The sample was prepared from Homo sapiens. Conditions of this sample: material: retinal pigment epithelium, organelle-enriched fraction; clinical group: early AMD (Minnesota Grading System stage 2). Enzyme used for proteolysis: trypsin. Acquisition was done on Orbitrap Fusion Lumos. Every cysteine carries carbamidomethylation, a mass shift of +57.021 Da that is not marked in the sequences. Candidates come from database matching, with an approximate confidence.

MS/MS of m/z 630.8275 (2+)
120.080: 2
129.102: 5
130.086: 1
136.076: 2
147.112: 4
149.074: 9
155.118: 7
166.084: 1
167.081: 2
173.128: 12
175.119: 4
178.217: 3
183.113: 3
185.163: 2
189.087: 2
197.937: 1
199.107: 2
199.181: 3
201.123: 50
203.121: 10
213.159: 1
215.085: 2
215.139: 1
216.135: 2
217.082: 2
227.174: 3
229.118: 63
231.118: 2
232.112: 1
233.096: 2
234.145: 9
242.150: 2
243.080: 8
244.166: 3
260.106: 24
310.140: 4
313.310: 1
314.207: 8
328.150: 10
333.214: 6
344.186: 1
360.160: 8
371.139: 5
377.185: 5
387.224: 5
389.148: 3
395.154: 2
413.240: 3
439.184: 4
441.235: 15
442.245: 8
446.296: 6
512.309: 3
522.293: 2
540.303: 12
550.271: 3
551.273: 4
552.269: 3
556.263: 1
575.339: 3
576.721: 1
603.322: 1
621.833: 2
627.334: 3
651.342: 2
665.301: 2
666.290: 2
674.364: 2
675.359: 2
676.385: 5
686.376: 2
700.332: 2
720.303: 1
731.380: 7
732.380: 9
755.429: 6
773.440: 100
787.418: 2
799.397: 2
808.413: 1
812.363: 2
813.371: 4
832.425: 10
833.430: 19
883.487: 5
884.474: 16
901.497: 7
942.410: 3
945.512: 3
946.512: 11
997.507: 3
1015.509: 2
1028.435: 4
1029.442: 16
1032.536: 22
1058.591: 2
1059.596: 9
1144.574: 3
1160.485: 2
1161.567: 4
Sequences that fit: {"VEMQPTELVSK": "very strong"}
Error: -2.1 ppm
Share of listed intensity explained: 61%
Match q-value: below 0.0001
From protein: Band 4.1-like protein 2 (EPB41L2, O43491)
Assigned peaks: 129.10 (y_1-H2O), 130.09 (y_1-NH3), 147.11 (y_1), 185.16 (int. LV-CO), 199.11 (int. PT), 201.12 (a_2), 213.16 (int. LV), 216.14 (y_2-H2O), 229.12 (b_2), 232.11 (int. MQ-CO), 234.15 (y_2), 260.11 (int. MQ), 310.14 (int. PTE-H2O), 328.15 (int. PTE), 333.21 (y_3), 360.16 (b_3), 371.14 (int. EMQ-H2O), 387.22 (y_7 2+), 389.15 (int. EMQ), 441.24 (int. PTEL), 442.25 (y_8-H2O 2+), 446.30 (y_4), 540.30 (int. PTELV), 575.34 (y_5), 627.33 (int. PTELVS), 676.39 (y_6), 755.43 (y_7-H2O), 773.44 (y_7), 883.49 (y_8-H2O), 884.47 (y_8-NH3), 901.50 (y_8), 1015.51 (y_9-NH3), 1032.54 (y_9)
Looks chimeric with: TVLITGANSGLGR, 2+, precursor 629.86. Ions: 175.12 (y_1), 314.21 (b_3), 603.32 (y_6), 731.38 (y_8), 832.43 (y_9), 945.51 (y_10), 1058.59 (y_11)